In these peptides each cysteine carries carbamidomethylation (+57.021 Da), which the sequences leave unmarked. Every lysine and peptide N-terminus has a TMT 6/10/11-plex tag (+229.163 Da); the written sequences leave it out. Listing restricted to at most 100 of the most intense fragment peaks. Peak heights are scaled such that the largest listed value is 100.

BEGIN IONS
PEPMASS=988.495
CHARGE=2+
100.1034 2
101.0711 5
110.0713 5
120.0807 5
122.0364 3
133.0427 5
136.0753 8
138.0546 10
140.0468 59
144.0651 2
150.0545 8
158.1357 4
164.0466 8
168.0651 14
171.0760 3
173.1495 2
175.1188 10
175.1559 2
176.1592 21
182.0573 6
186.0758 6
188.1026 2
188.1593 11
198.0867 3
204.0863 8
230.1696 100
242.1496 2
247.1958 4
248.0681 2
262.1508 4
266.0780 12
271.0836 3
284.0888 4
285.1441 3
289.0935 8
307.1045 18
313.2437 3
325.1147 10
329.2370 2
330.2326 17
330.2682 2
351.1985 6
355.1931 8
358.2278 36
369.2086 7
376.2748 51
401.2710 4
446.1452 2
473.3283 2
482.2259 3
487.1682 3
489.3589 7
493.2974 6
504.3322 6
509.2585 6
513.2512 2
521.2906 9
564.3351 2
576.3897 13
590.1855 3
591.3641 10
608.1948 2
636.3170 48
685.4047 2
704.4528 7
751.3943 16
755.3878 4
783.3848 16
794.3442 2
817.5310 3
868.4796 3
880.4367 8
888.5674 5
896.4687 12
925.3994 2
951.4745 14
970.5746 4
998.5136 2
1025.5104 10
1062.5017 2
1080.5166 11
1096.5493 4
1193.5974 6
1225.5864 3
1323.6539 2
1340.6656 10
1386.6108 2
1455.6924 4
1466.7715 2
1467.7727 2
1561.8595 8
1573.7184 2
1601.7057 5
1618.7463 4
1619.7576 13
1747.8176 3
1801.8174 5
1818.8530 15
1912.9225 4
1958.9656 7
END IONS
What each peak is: tag ion = 230.1696, y1 = 376.2748, b3 = 636.3170, b1 = 358.2278, a1 = 330.2326, b4 = 783.3848, y4 = 751.3943, y6 = 951.4745, b5 = 896.4687, y7 = 1080.5166, b6 = 1025.5104, y3 = 591.3641, y9 = 1340.6656, b2 = 521.2906, imm Y = 136.0753, y5 = 880.4367, a2 = 493.2974, y2 = 504.3322, y8 = 1193.5974, imm F = 120.0807, imm C(cam) = 133.0427, imm Q = 101.0711, a4 = 755.3878, b7 = 1096.5493, y11 = 1618.7463, y10 = 1455.6924, a5 = 868.4796, b8 = 1225.5864, y7-H2O = 1062.5017
ID: QYDFIEAECSQK
Posterior probability: 99%
Molecular formula: C81[13C]8H136N18[15N]2O28S
Monoisotopic mass: 1974.9763 Da
Bond coverage: 11 of 11
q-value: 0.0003
Protein match: LRRC8 pannexin-like TM region domain-containing protein (NEMVEDRAFT_v1g11702, A7SYJ2)
Position in protein: 103-114
Neutral mass: 1974.975 Da

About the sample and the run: Sample source (organism): Nematostella vectensis. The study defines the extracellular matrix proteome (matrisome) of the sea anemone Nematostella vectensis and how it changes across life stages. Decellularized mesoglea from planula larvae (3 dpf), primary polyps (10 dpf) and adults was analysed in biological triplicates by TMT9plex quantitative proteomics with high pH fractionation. Conditions of this sample: material: decellularized mesoglea (extracellular matrix). The proteins were cleaved with trypsin. Source instrument: Q Exactive.